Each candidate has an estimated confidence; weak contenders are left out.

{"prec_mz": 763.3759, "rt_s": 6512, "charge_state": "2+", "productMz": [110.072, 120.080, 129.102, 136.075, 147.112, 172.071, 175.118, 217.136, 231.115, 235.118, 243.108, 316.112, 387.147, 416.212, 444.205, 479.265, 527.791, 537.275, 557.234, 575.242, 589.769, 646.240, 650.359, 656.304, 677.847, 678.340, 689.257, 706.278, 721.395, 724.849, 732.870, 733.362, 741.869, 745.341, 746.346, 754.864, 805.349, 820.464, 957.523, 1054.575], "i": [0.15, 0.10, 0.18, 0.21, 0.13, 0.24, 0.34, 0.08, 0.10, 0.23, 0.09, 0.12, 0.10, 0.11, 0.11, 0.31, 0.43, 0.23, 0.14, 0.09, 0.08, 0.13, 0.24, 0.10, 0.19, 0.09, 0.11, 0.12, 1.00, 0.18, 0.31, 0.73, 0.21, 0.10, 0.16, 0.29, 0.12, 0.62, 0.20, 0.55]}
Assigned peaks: 175.118 = y1, 537.275 = y4, 650.359 = y5, 721.395 = y6, 820.464 = y7, 957.523 = y8, 479.265 = y8++, 1054.575 = y9, 527.791 = y9++, 677.847 = y12++, 172.071 = b1, 243.108 = b2, 805.349 = b7, 689.257 = b6-NH3, 754.864 = p-NH3++, 235.118 = PH internal, 110.072 = Imm-H, 136.075 = Imm-Y
Ranking:
1) (+43.01)-QADNPHVALYQAR (0.99)
Modified residues: carbamylation on the N-terminus
Theoretical neutral mass: 1524.7433 Da
Precursor mass error: -4.0 ppm
Intensity explained: 62%
Taxon: Homo sapiens
Measured neutral mass: 1524.737 Da

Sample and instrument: This sample is of Homo sapiens origin. How were the ions fragmented? By HCD.